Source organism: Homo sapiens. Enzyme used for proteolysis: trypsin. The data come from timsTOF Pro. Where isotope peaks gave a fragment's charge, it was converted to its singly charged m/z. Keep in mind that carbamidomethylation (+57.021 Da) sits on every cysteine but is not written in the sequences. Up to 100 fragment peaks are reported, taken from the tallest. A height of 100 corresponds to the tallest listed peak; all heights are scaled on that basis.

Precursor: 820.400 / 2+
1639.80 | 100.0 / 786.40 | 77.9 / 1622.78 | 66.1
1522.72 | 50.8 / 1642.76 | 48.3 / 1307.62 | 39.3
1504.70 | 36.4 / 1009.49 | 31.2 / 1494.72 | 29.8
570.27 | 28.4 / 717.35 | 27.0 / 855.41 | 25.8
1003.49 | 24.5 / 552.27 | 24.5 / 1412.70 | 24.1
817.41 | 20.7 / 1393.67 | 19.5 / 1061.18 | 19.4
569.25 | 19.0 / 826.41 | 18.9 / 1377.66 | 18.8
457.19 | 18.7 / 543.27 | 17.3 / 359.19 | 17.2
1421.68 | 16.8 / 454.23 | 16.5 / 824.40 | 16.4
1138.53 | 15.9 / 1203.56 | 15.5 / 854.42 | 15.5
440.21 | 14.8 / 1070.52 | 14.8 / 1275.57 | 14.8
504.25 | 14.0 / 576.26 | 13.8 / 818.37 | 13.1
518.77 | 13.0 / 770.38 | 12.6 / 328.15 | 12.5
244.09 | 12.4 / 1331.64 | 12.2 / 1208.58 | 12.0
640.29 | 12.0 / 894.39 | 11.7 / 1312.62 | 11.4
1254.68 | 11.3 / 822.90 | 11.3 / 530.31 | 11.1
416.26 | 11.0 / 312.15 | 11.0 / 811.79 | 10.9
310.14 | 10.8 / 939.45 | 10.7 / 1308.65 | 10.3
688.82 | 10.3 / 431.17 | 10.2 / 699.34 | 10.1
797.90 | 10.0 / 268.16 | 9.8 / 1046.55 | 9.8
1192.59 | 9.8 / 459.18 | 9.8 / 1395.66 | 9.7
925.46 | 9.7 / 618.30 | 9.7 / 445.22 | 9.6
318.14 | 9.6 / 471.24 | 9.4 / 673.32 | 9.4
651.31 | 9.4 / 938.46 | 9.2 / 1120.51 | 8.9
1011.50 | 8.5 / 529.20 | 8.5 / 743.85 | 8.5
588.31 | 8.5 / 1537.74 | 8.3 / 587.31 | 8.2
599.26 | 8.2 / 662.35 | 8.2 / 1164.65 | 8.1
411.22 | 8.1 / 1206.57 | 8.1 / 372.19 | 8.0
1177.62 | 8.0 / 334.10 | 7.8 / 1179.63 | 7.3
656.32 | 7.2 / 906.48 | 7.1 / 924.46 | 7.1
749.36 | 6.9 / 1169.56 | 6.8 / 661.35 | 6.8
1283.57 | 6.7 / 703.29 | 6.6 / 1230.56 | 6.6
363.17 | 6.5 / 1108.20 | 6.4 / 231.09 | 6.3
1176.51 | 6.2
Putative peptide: TPEELFHPLGADSQV
Match confidence: high, 99%
Modified residues: none; Explained intensity: 38%; Bonds covered: 9 of 14; Taxon: Homo sapiens; Neutral mass: 1638.785 Da; Order not shown by the fragments: T1-E3, P8-L9, G10-A11, S13-Q14
Fragment assignments: 244.09 = int(GAD), 310.14 = b3-H2O, 328.15 = b3, 431.17 = y4-NH3, 454.23 = int(PLGAD), 457.19 = b4, 552.27 = b5-H2O, 570.27 = b5, 576.26 = y6, 688.82 = b13-H2O++, 699.34 = b6-H2O, 717.35 = b6, 786.40 = y8, 826.41 = a7, 854.42 = b7, 1046.55 = b9-H2O, 1070.52 = y10, 1192.59 = b11, 1307.62 = b12, 1494.72 = a14, 1504.70 = b14-H2O, 1522.72 = b14, 1639.80 = prec